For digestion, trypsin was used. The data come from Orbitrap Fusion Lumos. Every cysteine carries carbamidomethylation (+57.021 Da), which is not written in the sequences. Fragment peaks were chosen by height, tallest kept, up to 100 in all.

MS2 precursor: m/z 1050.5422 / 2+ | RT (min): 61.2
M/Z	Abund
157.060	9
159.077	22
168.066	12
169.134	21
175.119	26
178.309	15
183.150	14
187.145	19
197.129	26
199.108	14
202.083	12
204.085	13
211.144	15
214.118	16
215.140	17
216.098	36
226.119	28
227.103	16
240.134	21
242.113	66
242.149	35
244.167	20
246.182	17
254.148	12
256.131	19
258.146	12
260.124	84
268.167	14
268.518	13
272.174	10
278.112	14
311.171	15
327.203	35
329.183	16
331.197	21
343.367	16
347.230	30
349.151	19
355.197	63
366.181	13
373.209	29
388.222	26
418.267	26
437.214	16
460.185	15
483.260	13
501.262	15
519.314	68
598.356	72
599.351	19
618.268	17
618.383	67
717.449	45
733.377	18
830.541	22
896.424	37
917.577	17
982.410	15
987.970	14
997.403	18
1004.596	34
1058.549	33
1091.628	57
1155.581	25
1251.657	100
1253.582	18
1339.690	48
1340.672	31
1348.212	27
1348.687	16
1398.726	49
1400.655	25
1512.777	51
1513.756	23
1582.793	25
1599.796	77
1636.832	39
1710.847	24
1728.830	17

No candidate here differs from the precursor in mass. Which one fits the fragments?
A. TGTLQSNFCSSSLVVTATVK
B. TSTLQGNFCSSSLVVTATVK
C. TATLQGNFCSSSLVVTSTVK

(A)
Tally of matched b and y ions: 18 for A, 13 for B and 2 for C.

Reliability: high
Fragment matches: y2 (246.18); y3 (347.23); y4 (418.27); y5 (519.31); y6 (618.38); y7 (717.45); y8 (830.54); y9 (917.58); y10 (1004.60); y11 (1091.63); y12 (1251.66); y13 (1398.73); y14 (1512.78); y15 (1599.80); b2 (159.08); b3 (260.12); b4 (373.21); b5 (501.26); y15-NH3 (1582.79); y16-NH3 (1710.85); b3-H2O (242.11); b4-H2O (355.20); b5-H2O (483.26); int(TL-CO) (187.15); int(TL-H2O) (197.13); int(SN) (202.08); int(TL) (215.14); int(QS) (216.10); int(LQ) (242.15); int(LQS-H2O) (311.17); int(LQS) (329.18); int(SNF) (349.15)